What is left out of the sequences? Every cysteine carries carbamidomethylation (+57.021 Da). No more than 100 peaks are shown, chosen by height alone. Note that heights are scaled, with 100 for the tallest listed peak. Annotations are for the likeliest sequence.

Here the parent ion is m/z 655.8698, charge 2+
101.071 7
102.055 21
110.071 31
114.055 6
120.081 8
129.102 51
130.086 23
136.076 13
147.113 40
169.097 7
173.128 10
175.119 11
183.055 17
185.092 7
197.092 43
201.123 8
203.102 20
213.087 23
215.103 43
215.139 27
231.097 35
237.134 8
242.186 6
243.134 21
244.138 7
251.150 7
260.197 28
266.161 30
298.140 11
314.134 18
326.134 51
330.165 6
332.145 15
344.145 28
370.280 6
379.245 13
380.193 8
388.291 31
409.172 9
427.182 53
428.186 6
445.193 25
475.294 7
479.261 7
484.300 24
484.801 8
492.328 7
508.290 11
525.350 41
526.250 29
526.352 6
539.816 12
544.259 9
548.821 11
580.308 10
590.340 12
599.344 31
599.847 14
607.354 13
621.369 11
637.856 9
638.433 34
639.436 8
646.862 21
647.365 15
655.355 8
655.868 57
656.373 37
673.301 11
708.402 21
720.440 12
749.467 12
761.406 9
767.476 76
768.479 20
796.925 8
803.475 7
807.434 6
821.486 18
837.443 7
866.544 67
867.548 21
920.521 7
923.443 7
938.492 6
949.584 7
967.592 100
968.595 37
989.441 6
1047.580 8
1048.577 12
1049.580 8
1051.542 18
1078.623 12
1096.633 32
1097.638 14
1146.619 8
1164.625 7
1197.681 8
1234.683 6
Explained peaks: {"147.113": "y1 +K", "260.197": "y2 +L", "388.291": "y3 +K", "525.350": "y4 +H", "638.433": "y5 +L", "767.476": "y6 +E", "866.544": "y7 +V", "967.592": "y8 +T", "484.300": "y8^2", "1096.633": "y9 +E", "548.821": "y9^2", "1197.681": "y10 +T", "599.344": "y10^2", "114.055": "b1 +(ac)-A", "215.103": "b2 +T", "344.145": "b3 +E", "445.193": "b4 +T", "544.259": "b5 +V", "673.301": "b6 +E", "923.443": "b8 +LH", "1051.542": "b9 +K", "1164.625": "b10 +L", "129.102": "y1-H2O", "130.086": "y1-NH3", "242.186": "y2-H2O", "370.280": "y3-H2O", "749.467": "y6-H2O", "949.584": "y8-H2O", "475.294": "y8-H2O^2", "1078.623": "y9-H2O", "539.816": "y9-H2O^2", "590.340": "y10-H2O^2", "197.092": "b2-H2O", "326.134": "b3-H2O", "427.182": "b4-H2O", "526.250": "b5-H2O", "1146.619": "b10-H2O", "646.862": "precursor-H2O^2", "655.868": "precursor^2", "173.128": "internal TV-CO", "201.123": "internal TV", "203.102": "internal TE-CO", "213.087": "internal TE-H2O", "215.139": "internal EL-CO", "231.097": "internal TE", "243.134": "internal EL", "251.150": "internal LH", "266.161": "internal HK", "314.134": "internal TET-H2O", "330.165": "internal ETV", "332.145": "internal TET", "379.245": "internal LHK", "380.193": "internal ELH", "479.261": "internal VELH", "492.328": "internal LHKL", "508.290": "internal ELHK", "102.055": "imm E", "110.071": "imm H", "244.138": "internal EL 13C", "428.186": "b4-H2O 13C", "484.801": "y8^2 13C", "526.352": "y4 13C", "599.847": "y10^2 13C", "639.436": "y5 13C", "647.365": "precursor-H2O^2 13C", "656.373": "precursor^2 13C", "768.479": "y6 13C", "867.548": "y7 13C", "968.595": "y8 13C", "1097.638": "y9 13C"}
Sequence: (ac)-ATETVELHKLK - 99%
Mods: acetylation on the N-terminus | Monoisotopic mass: 1309.7242 Da | Mass error: +0.7 ppm | Intensity explained: 85% | Bond coverage: 10 of 10 | Observed mass: 1309.725 Da

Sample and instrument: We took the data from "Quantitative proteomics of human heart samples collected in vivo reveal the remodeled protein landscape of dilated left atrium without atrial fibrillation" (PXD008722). The sample is from Homo sapiens. Sample details: material: right atrium biopsy; clinical group: mitral valve regurgitation; fraction: 4. Peptides were generated by digestion with trypsin. Mass spectrometer Q Exactive, fragmentation HCD.